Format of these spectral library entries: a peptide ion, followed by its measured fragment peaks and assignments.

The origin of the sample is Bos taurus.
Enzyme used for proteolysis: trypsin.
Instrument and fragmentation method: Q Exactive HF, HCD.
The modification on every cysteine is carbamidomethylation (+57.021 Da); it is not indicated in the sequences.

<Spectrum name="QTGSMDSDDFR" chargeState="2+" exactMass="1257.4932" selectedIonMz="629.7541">
<mz_values>143.081 143.118 147.112 171.112 173.093 173.128 175.119 176.960 197.128 201.087 204.133 214.119 215.139 217.154 217.173 217.191 217.210 226.154 235.117 242.151 244.166 254.149 272.161 279.095 301.187 303.999 313.225 322.188 339.132 341.219 357.140 358.251 430.264 449.717 576.609 603.280 611.797 620.745 639.268 688.350 690.214 699.309 745.410 754.301 788.388 789.387 803.371 885.343 899.423 900.413 916.460 917.449 932.408 946.407 1016.513 1029.389 1045.517 1087.570 1116.512</mz_values>
<intensity_values>101 111 140 260 70 71 179 68 77 122 77 97 117 129 142 153 107 125 73 347 999 115 85 67 264 232 110 344 92 69 90 270 164 88 99 79 93 346 186 78 85 83 99 258 484 598 117 118 109 113 224 255 87 125 118 253 78 91 72</intensity_values>
<label>"" "" "" "" "" "" "y1" "" "" "" "" "" "" "" "" "" "" "" "" "" "" "" "" "" "" "" "" "y2" "" "" "b4-NH3" "" "" "" "" "" "" "precursor-H2O 2+" "y5" "" "" "" "" "y6" "" "" "" "y7" "" "" "" "" "" "" "" "y9" "" "" ""</label>
</Spectrum>
Chance of being right: 99%

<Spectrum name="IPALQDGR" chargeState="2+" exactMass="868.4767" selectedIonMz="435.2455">
<mz_values>141.102 147.112 169.097 169.134 171.113 173.128 175.119 183.114 183.149 185.165 187.144 191.118 195.088 197.129 201.124 211.145 213.033 213.160 216.543 223.053 226.155 232.141 239.648 249.159 260.197 262.151 279.677 280.145 282.181 294.154 299.681 303.978 308.171 328.719 329.681 347.167 378.704 391.194 445.251 462.230 466.735 467.230 475.227 485.734 496.722 506.220 514.246 525.267 530.763 539.275 554.304 555.306 559.283 587.303 588.312 596.783 598.355 651.305 658.349 659.348 668.394 734.331 756.399 833.401</mz_values>
<intensity_values>114 31 206 30 33 40 143 38 87 209 40 85 72 30 47 66 55 359 172 39 49 241 48 56 33 48 39 211 94 35 31 46 35 38 31 38 999 57 29 36 31 41 156 30 31 43 28 68 54 68 47 97 577 51 318 232 59 44 182 521 81 83 297 90</intensity_values>
<label>"int PA-CO" "" "int PA" "" "" "" "y1" "" "a2" "" "" "" "" "" "" "b2" "" "" "" "" "" "y2" "" "" "" "" "" "" "b3" "" "" "" "" "" "" "y3" "y7 2+" "" "" "" "" "" "y4" "" "" "" "" "int PALQD" "" "" "" "" "" "" "y5" "" "" "" "" "y6" "" "" "y7" ""</label>
</Spectrum>
Chance of being right: 99%